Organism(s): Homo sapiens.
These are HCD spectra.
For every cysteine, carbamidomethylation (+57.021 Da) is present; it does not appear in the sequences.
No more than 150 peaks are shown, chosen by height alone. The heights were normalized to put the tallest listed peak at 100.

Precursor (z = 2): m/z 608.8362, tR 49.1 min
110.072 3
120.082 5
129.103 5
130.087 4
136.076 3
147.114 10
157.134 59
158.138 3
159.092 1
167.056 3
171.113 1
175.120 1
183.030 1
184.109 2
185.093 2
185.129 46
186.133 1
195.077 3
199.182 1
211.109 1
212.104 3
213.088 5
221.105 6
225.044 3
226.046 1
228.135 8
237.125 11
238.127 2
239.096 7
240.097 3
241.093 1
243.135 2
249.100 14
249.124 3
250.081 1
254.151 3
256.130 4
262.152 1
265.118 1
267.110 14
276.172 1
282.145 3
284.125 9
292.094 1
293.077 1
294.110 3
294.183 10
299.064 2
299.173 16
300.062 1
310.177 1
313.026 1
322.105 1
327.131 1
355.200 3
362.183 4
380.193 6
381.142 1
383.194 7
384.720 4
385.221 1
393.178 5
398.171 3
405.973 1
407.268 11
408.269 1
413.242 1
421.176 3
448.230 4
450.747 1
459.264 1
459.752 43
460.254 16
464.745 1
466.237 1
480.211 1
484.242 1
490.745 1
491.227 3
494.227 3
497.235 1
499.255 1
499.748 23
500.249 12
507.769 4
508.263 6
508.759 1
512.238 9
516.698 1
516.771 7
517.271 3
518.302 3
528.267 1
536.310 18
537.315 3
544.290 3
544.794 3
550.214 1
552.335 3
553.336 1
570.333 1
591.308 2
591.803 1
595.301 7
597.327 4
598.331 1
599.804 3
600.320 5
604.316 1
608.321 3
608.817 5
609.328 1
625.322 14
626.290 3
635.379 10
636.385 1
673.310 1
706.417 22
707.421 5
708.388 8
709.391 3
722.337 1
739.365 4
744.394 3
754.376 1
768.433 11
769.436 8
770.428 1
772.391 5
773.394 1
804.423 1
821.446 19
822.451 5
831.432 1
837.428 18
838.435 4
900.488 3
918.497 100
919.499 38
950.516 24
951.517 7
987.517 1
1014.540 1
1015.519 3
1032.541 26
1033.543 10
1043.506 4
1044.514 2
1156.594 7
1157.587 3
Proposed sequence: ALNPDAVELFK
How sure: 0.99
Elemental formula: C56H89N13O17 | Precursor error: +6.5 ppm | Bonds covered: 9 of 10 | Protein: Ubiquitin-associated domain-containing protein 1 (UBAC1, Q9BSL1) | Taxon: Homo sapiens | Precursor neutral mass: 1215.658 Da | Order taken from the database: A1-L2
Ions assigned: y8 (918.497) | a2 (157.134) | b2 (185.129) | y8^2 (459.752) | y8 M+1 (919.499) | y9 (1032.541) | y6 (706.417) | y7 (821.446) | y4 (536.310) | y8^2 M+1 (460.254) | b3 (299.173) | int(PDAVEL) (625.322) | y3 (407.268) | y2 (294.183) | y5 (635.379) | y9 M+1 (1033.543) | y1 (147.114) | int(PDAVE) (512.238) | int(PDA) (284.125) | int(LN) (228.135) | int(PDAV) (383.194) | y9^2 (516.771) | y9-NH3^2 (508.263) | y7 M+1 (822.451) | prec-NH3^2 (600.320) | imm(F) (120.082) | y6 M+1 (707.421) | int(PD) (213.088) | y1-H2O (129.103) | y9-H2O^2 (507.769) | y1-NH3 (130.087) | y4 M+1 (537.315) | int(NP) (212.104) | a2 M+1 (158.138) | int(NPDA) (398.171) | y9-NH3 (1015.519) | b5-NH3 (494.227) | y8-H2O (900.488) | b3-NH3 (282.145) | y4-H2O (518.302) | y9^2 M+1 (517.271) | int(EL) (243.135) | int(PD-CO) (185.093) | int(NP-CO) (184.109) | y5 M+1 (636.385) | y8-H2O^2 (450.747) | y3 M+1 (408.269) | b2 M+1 (186.133) | int(AVEL) (413.242) | y7-NH3 (804.423) | int(NPD) (327.131) | y2-H2O (276.172) | int(AV) (171.113)